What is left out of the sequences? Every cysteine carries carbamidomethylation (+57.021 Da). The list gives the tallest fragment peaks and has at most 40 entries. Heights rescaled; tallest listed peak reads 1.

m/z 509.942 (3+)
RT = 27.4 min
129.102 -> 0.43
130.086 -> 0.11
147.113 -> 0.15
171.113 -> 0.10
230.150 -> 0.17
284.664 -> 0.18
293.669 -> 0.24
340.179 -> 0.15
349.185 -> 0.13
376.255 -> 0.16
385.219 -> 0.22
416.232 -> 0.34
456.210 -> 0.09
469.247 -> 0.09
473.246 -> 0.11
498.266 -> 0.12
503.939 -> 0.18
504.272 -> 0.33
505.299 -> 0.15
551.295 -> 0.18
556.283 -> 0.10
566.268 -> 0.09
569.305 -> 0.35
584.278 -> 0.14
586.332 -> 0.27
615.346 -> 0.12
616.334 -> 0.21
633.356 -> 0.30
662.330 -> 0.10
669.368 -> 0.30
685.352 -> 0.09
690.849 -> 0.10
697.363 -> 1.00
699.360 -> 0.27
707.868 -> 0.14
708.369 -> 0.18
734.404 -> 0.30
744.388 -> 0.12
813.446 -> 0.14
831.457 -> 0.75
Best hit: LDRPSQPTQETKK
Conf.: 99%
Mods: none
Theoretical neutral mass: 1526.8053 Da
Backbone bonds with an ion: 9 of 12
Observed mass: 1526.804 Da
What each peak is: {"y1-18": 129.102, "y1-17": 130.086, "y1": 147.113, "int(TK)": 230.150, "b6-18^2+": 340.179, "b6^2+": 349.185, "y3": 376.255, "b3": 385.219, "y7^2+": 416.232, "int(PTQE)": 456.210, "precursor-18^3+": 503.939, "precursor-17^3+": 504.272, "y4": 505.299, "b5-18": 551.295, "b5": 569.305, "y5-18": 615.346, "y5-17": 616.334, "y5": 633.356, "a6": 669.368, "int(PTQETK)": 685.352, "b6": 697.363, "y12-17^2+": 699.360, "y12^2+": 707.868, "y12^2+ 13C": 708.369, "y6": 734.404, "y7-18": 813.446, "y7": 831.457}

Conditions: Sample from Homo sapiens. The data were collected using HCD fragmentation.